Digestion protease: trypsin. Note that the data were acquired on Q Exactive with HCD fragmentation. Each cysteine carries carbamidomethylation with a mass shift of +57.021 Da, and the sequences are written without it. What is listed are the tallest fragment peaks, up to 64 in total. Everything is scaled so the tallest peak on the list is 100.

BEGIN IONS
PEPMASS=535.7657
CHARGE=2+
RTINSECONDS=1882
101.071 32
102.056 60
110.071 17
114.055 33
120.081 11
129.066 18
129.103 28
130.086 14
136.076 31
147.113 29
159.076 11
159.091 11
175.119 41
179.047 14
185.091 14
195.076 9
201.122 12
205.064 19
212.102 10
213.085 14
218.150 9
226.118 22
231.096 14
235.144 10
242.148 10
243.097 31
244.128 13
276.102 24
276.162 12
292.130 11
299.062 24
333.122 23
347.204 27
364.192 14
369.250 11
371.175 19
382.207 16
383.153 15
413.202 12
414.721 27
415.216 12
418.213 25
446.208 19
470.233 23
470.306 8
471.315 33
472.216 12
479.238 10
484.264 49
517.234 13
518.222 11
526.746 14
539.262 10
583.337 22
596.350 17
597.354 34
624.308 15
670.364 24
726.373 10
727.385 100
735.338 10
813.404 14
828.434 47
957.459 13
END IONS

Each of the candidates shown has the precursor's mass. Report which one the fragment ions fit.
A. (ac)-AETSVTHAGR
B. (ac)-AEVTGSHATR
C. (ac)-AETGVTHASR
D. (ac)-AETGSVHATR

Option D.

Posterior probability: 0.99
Fragment ions: [(727.385, "y(7)+"), (102.056, "immonium E"), (484.264, "y(4)+"), (828.434, "y(8)+"), (175.119, "y(1)+"), (114.055, "b(1)+"), (243.097, "b(2)+"), (347.204, "y(3)+"), (414.721, "y(8)++"), (670.364, "y(6)+"), (470.233, "y(9)-H2O++"), (226.118, "internal-GSV-H2O"), (583.337, "y(5)+"), (110.071, "immonium H"), (383.153, "b(4)-H2O+"), (364.192, "y(7)++"), (244.128, "internal-GSV"), (276.162, "y(2)+"), (479.238, "y(9)++")]